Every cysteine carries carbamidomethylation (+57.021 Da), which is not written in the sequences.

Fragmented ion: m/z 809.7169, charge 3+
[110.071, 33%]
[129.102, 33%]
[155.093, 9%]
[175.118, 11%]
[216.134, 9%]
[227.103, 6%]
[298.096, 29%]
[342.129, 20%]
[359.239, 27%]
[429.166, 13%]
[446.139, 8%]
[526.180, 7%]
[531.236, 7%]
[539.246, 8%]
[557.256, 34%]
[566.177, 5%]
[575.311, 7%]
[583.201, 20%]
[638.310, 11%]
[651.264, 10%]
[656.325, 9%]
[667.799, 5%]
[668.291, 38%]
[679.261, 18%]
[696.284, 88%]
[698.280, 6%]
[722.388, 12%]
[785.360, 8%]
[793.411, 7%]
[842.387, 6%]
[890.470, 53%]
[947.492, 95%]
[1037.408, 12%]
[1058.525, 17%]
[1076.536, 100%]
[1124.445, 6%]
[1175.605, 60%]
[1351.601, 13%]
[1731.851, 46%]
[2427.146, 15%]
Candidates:
- HCNNGIPEDSKVEGPAFTDAIR	confident, 99%
Modifications: only the fixed ones
Monoisotopic mass: 2426.1285 Da
Precursor mass error: +0.2 ppm
Matched intensity: 85%
Observed mass: 2426.129 Da
Annotated peaks: imm. H at 110.07, y1+ at 175.12, internal SK at 216.13, internal PE at 227.10, b2+ at 298.10, internal PED at 342.13, y3+ at 359.24, b4+ at 526.18, internal PEDSK at 557.26, b5-NH3+ at 566.18, y5+ at 575.31, b5+ at 583.20, internal PEDSKV at 656.33, b12-NH3++ at 667.80, a6+ at 668.29, b6-NH3+ at 679.26, b6+ at 696.28, y6+ at 722.39, y7+ at 793.41, y8+ at 890.47, y9+ at 947.49, b9+ at 1037.41, y10-H2O+ at 1058.53, y10+ at 1076.54, b10+ at 1124.45, y11+ at 1175.61, b12+ at 1351.60, y16+ at 1731.85

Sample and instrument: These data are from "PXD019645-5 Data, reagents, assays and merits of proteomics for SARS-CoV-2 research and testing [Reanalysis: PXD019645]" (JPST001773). The peptides come from proteins digested with trypsin. Source instrument: Orbitrap Fusion Lumos.